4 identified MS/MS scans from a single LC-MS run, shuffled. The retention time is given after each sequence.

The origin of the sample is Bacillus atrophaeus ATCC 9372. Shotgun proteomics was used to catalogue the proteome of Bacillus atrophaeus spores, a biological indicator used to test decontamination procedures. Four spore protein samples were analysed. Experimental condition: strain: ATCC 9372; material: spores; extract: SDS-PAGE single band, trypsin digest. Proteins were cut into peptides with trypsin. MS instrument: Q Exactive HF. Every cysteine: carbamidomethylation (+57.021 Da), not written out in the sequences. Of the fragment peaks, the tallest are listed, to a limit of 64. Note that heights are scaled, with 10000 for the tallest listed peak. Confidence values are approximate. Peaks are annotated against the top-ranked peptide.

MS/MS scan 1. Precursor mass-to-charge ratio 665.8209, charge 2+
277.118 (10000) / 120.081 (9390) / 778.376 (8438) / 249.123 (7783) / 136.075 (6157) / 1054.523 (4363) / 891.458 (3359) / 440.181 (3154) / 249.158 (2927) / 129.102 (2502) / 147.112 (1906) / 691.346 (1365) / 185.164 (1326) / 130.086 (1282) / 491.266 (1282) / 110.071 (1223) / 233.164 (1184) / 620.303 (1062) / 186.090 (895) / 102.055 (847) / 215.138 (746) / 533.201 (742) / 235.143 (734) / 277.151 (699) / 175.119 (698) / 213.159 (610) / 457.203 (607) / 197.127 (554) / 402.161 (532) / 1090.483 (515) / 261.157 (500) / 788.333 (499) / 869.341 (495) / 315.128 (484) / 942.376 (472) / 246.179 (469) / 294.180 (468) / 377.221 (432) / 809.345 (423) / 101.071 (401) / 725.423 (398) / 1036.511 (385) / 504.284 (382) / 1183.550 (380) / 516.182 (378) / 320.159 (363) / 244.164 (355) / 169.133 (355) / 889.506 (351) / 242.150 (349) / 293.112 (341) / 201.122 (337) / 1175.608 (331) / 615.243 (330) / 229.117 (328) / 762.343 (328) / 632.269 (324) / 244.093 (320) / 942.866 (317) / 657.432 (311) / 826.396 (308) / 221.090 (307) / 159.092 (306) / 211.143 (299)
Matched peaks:
y1 +K 147.11
y2 +V 246.18
y3 +M 377.22
y4 +N 491.27
y5 +E 620.30
y6 +A 691.35
y7 +S 778.38
y8 +I 891.46
y9 +Y 1054.52
b2 +FE 277.12
b3 +Y 440.18
y1-H2O 129.10
y1-NH3 130.09
y9-H2O 1036.51
a2 249.12
int IS 201.12
int EN 244.09
int EY 293.11
int AEN 315.13
int SAEN 402.16
imm(E) 102.06
imm(F) 120.08
imm(Y) 136.08
Proposed sequence: FEYISAENMVK (very high, 99%)
tR = 84.4 min

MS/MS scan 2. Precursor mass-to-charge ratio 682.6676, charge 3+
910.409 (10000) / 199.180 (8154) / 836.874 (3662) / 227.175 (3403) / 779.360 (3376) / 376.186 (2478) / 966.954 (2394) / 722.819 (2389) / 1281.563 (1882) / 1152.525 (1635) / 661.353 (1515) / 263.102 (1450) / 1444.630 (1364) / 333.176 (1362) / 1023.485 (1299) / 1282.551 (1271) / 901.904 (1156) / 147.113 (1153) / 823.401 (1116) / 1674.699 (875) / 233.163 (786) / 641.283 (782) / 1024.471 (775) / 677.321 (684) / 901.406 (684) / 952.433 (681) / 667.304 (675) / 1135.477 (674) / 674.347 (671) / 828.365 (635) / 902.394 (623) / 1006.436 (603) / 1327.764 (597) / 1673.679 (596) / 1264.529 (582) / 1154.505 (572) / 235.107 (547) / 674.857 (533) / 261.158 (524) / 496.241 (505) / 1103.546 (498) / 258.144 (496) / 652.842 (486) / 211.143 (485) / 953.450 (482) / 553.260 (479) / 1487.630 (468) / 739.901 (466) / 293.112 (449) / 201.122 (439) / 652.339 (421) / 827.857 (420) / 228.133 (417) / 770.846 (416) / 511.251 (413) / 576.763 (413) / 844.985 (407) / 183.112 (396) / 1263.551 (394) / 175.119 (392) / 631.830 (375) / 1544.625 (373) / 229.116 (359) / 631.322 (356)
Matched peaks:
y1 +K 147.11
y3 +GE 333.18
y4 +Y 496.24
y5 +G 553.26
y6 +N 667.30
y7 +R 823.40
y10 +EAE 1152.53
y10(2+) 576.76
y11 +E 1281.56
y11(2+) 641.28
y12 +Y 1444.63
y12(2+) 722.82
y13(2+) +L 779.36
y14(2+) +D 836.87
y15(2+) +F 910.41
y16(2+) +L 966.95
b2 +IL 227.18
y2-H2O 258.14
y11-H2O 1263.55
y11-NH3 1264.53
y13-NH3(2+) 770.85
y14-NH3(2+) 828.37
y15-H2O(2+) 901.41
a2 199.18
prec(2+) 1023.49
int DL-CO 201.12
int DL 229.12
int LF-CO 233.16
int FD-CO 235.11
int LF 261.16
int FD 263.10
int YE 293.11
int LFD 376.19
y15-H2O(2+)+i 901.90
Proposed sequence: ILFDLYEEAERNGYGEK (very high, 99%)
tR = 102.8 min

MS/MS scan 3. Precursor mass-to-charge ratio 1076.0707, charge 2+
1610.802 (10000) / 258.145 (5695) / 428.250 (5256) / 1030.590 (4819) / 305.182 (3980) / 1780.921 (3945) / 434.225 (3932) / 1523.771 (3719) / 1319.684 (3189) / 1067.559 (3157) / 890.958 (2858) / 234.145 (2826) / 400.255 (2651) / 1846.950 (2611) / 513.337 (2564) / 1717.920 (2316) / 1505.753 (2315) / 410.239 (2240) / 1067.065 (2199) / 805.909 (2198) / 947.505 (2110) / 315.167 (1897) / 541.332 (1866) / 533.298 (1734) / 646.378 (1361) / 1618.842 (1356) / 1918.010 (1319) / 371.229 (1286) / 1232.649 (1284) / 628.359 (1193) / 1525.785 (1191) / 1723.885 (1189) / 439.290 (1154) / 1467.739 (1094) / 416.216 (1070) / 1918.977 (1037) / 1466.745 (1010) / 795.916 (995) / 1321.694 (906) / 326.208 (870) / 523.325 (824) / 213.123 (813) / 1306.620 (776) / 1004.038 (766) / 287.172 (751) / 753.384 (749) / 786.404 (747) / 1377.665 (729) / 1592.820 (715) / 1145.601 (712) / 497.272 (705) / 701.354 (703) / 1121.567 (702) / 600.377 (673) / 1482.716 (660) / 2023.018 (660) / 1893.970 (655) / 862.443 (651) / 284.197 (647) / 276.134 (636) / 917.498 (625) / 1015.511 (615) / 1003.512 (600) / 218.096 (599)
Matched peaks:
y2 +SK 234.15
y3 +A 305.18
y4 +E 434.23
y5 +V 533.30
y6 +I 646.38
y8 +RD 917.50
y9 +L 1030.59
y10 +D 1145.60
y11 +S 1232.65
y12 +S 1319.68
y13 +F 1466.75
y14 +G 1523.77
y15 +S 1610.80
y15(2+) 805.91
y16 +I 1723.89
y16(2+) 862.44
y17 +G 1780.92
y17(2+) 890.96
y18 +L 1893.97
y18(2+) 947.51
y19(2+) +L 1004.04
b3 +SGL 258.15
b4 +L 371.23
b5 +G 428.25
b6 +I 541.33
b7 +S 628.36
b15 1505.75
b15(2+) 753.38
b16 +I 1618.84
b17 +V 1717.92
b18 +E 1846.95
b19 +A 1918.01
y3-H2O 287.17
y4-H2O 416.22
b5-H2O 410.24
b6-H2O 523.33
a5 400.26
a6 513.34
prec-H2O(2+) 1067.07
prec-NH3(2+) 1067.56
int GLL 284.20
int GISG 315.17
y13+i 1467.74
Proposed sequence: SGLLGISGFSSDLRDIVEASK (very high, 99%)
tR = 113.9 min

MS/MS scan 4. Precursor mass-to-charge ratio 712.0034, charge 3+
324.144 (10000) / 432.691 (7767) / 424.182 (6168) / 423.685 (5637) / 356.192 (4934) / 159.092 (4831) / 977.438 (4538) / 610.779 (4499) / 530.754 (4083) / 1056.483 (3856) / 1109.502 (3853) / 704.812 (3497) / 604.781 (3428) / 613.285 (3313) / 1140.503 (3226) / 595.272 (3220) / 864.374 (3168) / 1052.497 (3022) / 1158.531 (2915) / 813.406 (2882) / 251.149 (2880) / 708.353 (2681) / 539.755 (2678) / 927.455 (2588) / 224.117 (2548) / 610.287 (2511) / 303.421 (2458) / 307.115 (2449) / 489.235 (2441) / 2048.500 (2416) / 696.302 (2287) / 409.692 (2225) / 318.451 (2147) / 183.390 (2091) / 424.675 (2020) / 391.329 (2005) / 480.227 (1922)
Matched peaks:
y3 +HIS 356.19
y5 +EQ 613.29
y7 +SI 813.41
y8 +N 927.46
y9 +E 1056.48
b2 +WH 324.14
b7 864.37
b7(2+) 432.69
b8(2+) +I 489.24
b9(2+) +T 539.76
b12(2+) +ENS 704.81
y10-NH3 1140.50
b7-H2O(2+) 423.69
b7-NH3(2+) 424.18
b8-H2O(2+) 480.23
b9-H2O(2+) 530.75
b12-NH3(2+) 696.30
int HI 251.15
imm(W) 159.09
Proposed sequence: WHTSHSQITENSIEQHIS (very high, 99%)
tR = 52.9 min